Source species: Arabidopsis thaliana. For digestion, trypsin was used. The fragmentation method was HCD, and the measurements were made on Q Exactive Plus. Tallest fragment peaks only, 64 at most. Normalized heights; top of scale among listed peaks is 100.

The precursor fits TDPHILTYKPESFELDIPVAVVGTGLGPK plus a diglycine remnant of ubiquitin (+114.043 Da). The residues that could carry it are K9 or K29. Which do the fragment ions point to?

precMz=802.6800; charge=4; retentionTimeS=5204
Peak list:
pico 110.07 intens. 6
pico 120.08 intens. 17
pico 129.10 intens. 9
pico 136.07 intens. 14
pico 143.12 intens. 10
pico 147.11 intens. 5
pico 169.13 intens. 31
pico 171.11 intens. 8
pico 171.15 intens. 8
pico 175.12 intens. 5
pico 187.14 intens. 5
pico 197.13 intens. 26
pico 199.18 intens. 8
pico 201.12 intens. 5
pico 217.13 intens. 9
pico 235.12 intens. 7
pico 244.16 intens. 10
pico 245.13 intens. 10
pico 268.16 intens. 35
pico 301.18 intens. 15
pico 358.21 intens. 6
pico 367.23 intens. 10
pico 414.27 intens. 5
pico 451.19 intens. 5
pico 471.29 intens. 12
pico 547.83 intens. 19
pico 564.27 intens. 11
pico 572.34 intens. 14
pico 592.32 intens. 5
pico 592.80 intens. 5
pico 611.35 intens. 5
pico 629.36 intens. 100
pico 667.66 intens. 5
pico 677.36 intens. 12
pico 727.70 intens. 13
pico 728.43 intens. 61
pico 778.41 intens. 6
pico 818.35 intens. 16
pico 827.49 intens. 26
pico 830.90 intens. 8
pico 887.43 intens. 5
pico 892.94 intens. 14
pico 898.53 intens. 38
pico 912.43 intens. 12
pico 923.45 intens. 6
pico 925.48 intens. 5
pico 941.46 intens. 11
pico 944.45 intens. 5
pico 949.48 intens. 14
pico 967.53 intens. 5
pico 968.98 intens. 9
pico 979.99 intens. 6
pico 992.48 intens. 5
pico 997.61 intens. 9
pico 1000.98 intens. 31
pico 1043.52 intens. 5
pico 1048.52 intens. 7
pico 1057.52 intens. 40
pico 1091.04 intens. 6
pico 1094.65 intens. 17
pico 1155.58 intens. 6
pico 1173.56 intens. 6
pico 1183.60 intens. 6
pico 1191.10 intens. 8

On the basis of y7 at 629.36, y8 at 728.43 and b17 2+ at 1057.52, the site that fits is K9, not K29. The site turns out to be K9: TDPHILTYK[+114.0429]PESFELDIPVAVVGTGLGPK.

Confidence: 0.99
Ion assignments: 147.11 y1 +K | 244.16 y2 +P | 301.18 y3 +G | 414.27 y4 +L | 471.29 y5 +G | 572.34 y6 +T | 629.36 y7 +G | 728.43 y8 +V | 827.49 y9 +V | 898.53 y10 +A | 997.61 y11 +V | 1094.65 y12 +P | 547.83 y12 2+ | 451.19 b4 | 564.27 b5 +I | 677.36 b6 +L | 778.41 b7 +T | 941.46 b8 +Y | 1183.60 b9 +K[+114.0429] | 1000.98 b16 2+ | 667.66 b16 3+ | 1057.52 b17 2+ +I | 1155.58 b19 2+ +PV | 1191.10 b20 2+ +A | 129.10 y1-H2O | 611.35 y7-H2O | 923.45 b8-H2O | 1048.52 b17-H2O 2+ | 143.12 int VA-CO | 169.13 int PV-CO | 171.11 int VA | 197.13 int PV | 235.12 int PH | 268.16 int PVA | 367.23 int PVAV | 110.07 imm. H | 120.08 imm. F | 136.07 imm. Y